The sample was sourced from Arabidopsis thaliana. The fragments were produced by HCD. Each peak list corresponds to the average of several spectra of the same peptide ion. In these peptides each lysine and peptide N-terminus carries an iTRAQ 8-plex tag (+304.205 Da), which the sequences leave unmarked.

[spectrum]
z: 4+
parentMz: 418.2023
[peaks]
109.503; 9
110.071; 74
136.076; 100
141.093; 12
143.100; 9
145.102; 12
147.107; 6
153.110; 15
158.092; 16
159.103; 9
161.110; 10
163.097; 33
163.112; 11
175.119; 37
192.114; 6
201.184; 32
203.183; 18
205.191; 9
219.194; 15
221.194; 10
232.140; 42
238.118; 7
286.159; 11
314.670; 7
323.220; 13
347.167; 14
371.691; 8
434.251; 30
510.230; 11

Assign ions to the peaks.
y1 +R at 175.119; y2 +G at 232.140; y3 +D at 347.167; y4 +Y at 510.230; b1 +E at 434.251; b2++ +H at 286.159; b3++ +G at 314.670; b4++ +N at 371.691; y1-NH3 at 158.092; Imm-H at 110.071; Imm-Y at 136.076

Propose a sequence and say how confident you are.
EHGNTPGYYDGR - almost certain

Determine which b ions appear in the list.
b1, b2, b3 and b4.

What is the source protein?
Ribulose bisphosphate carboxylase small subunit 2B, chloroplastic (RBCS-2B, P10797), residues 109 to 120; number of other genes with the same peptide: 2.